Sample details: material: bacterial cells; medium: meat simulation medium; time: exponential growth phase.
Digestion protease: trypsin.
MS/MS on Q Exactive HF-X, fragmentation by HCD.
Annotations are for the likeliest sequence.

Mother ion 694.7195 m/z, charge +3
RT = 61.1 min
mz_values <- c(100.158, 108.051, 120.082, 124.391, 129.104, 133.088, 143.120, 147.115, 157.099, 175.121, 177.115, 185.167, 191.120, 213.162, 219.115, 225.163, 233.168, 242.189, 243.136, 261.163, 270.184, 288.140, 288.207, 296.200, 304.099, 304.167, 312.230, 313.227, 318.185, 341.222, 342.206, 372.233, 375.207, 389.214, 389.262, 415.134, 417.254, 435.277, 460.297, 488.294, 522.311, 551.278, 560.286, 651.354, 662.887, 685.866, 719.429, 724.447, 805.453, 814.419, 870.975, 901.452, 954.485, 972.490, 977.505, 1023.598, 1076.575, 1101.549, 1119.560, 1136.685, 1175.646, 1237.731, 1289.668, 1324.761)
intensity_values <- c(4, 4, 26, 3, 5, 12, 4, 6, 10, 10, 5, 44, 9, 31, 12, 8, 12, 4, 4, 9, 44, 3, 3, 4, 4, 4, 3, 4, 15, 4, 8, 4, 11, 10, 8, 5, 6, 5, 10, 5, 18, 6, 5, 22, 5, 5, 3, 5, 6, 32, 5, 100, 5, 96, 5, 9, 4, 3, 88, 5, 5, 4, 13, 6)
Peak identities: y1 at 147.115; y6 at 724.447; y9 at 1023.598; y10 at 1136.685; y11 at 1237.731; y12 at 1324.761; y12^2+ at 662.887; y13^2+ at 719.429; y15^2+ at 805.453; y16^2+ at 870.975; b2 at 213.162; b3 at 342.206; y1-18 at 129.104; y2-18 at 242.189; a2 at 185.167
Putative peptide: VLEMGDLSTIDALHLDVIK, 99%
Modifications: none
Formula: C92H156N22O30S
Matched intensity: 17%
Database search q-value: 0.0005
Termini: one end was not made by the enzyme